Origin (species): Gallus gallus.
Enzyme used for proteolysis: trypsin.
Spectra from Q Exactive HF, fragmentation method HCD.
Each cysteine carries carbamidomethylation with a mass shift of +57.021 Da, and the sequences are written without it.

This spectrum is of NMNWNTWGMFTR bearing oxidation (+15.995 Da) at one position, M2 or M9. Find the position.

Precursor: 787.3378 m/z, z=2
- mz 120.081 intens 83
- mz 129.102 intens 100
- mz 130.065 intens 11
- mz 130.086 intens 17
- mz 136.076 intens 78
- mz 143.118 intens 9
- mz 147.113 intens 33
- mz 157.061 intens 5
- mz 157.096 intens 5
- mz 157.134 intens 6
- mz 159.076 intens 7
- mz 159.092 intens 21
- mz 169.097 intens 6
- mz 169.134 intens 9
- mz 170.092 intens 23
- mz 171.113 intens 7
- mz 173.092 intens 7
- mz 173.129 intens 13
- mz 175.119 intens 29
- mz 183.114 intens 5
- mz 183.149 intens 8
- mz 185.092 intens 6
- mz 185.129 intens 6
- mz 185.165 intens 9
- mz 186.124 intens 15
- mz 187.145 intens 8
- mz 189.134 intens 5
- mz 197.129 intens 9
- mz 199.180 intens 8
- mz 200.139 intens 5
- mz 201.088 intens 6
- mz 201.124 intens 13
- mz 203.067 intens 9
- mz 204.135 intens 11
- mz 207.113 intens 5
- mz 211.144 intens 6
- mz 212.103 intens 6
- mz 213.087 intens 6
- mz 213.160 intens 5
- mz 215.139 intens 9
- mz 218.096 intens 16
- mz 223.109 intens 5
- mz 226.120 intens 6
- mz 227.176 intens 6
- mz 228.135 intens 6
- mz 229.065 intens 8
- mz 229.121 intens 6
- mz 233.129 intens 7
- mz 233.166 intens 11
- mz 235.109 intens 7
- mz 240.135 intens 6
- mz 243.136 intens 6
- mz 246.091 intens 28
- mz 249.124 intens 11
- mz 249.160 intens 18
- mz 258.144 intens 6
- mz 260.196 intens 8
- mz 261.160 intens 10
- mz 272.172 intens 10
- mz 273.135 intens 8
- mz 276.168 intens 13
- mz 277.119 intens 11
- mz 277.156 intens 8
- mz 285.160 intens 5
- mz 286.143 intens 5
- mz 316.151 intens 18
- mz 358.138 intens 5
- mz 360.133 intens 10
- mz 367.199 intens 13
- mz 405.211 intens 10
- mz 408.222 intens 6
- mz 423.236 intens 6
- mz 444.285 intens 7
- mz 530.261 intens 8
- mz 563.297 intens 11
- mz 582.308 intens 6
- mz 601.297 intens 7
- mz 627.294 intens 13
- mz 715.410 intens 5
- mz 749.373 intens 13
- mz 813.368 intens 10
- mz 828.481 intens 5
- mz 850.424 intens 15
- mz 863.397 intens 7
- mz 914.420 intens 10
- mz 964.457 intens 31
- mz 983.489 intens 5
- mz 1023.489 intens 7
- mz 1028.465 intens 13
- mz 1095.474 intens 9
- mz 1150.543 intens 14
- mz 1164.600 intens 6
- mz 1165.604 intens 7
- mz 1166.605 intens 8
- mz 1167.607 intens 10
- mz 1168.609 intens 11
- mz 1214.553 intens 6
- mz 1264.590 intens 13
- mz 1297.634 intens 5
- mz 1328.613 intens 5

Modification site M9, peptide NMNWNTWGM[Oxidation]FTR. ion(s): b2 at 246.091, y5 at 627.294 and y8 at 1028.465 | fits: M9 | does not fit: M2.

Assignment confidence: firm
Peak labels: 120.081 (immonium F), 159.092 (immonium W), 175.119 (y1), 218.096 (a2), 229.065 (b2-NH3), 246.091 (b2), 276.168 (y2), 360.133 (b3), 423.236 (y3), 563.297 (y5-CH4SO), 627.294 (y5), 749.373 (y6-CH4SO), 813.368 (y6), 850.424 (y7-CH4SO), 914.420 (y7), 1028.465 (y8), 1150.543 (y9-CH4SO), 1214.553 (y9), 1264.590 (y10-CH4SO)